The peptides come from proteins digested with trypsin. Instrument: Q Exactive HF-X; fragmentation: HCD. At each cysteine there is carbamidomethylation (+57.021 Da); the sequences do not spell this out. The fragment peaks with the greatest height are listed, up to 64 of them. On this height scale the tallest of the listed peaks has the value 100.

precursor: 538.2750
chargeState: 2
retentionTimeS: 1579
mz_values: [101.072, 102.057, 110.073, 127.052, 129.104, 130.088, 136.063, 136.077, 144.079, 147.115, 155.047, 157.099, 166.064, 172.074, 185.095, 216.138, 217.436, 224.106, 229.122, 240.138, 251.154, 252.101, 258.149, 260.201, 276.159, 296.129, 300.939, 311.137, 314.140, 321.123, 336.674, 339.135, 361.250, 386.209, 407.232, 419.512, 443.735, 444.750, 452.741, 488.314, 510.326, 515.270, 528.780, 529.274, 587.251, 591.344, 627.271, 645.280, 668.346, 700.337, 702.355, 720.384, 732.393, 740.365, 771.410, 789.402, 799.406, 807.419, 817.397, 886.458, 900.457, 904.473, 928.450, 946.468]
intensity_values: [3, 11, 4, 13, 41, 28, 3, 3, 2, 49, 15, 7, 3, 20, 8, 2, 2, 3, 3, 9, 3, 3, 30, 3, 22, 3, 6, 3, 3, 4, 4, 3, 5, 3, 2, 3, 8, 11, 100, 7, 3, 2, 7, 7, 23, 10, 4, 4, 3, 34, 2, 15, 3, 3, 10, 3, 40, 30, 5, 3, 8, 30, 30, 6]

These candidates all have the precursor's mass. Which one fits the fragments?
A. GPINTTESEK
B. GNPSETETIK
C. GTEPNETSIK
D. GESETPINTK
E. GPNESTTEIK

Option B, GNPSETETIK. For the b and y ions, the match counts are 2 for A, 9 for B, 2 for C, 1 for D and 4 for E.

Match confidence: 99%
Peak assignments: {"102.057": "imm. E", "129.104": "y1-H2O", "130.088": "y1-NH3", "144.079": "a2", "147.115": "y1", "155.047": "b2-NH3", "157.099": "PS-CO internal", "172.074": "b2", "185.095": "PS internal", "252.101": "b3-NH3", "260.201": "y2", "296.129": "PSE-H2O internal", "314.140": "PSE internal", "339.135": "b4-NH3", "361.250": "y3", "443.735": "y8-H2O++", "452.741": "y8++", "529.274": "precursor-H2O++", "591.344": "y5", "645.280": "PSETET internal", "720.384": "y6", "789.402": "y7-H2O", "807.419": "y7", "886.458": "y8-H2O", "904.473": "y8"}